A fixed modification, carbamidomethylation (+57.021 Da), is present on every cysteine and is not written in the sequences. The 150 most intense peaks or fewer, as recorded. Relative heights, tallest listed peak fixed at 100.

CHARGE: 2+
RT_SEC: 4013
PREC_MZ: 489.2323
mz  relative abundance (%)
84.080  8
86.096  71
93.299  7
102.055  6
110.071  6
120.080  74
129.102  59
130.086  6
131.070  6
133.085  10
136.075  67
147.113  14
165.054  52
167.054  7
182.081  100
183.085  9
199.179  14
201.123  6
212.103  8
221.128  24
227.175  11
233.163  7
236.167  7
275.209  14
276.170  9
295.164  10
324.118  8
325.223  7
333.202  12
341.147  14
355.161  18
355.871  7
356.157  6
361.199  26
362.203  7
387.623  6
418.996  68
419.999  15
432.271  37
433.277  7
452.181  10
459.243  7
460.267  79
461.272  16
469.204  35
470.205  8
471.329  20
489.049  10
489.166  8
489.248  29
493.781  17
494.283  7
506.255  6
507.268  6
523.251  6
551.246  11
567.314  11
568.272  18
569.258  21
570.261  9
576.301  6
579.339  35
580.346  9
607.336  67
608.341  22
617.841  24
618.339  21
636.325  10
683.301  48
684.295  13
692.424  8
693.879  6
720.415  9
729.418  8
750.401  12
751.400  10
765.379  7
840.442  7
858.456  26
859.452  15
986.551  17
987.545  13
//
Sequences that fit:
#1 NPEQVDLY	almost certain, 99%
Mods: none
Formula: C43H64N10O16
Explained intensity: 30%
Backbone bonds with an ion: 6 of 7
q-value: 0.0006
From protein: Methionine--tRNA ligase, cytoplasmic (MARS1, P56192)
Location: 542-549
Taxon: Homo sapiens
Residues the ladder does not order: N1-P2
Assignments:
- imm. L/I, 86.096
- imm. E, 102.055
- imm. Y, 136.075
- y(1), 182.081
- y(1) 13C, 183.085
- b(2), 212.103
- y(2), 295.164
- b(3)-NH3, 324.118
- b(3), 341.147
- internal PEQ, 355.161
- b(4)-NH3, 452.181
- b(4), 469.204
- b(4) 13C, 470.205
- b(5)-NH3, 551.246
- b(5), 568.272
- internal PEQVD, 569.258
- internal PEQVD 13C, 570.261
- b(6), 683.301

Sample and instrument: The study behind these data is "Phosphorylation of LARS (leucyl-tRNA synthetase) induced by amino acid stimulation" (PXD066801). Sample origin: Homo sapiens. Digested with trypsin. Recorded on Orbitrap Eclipse.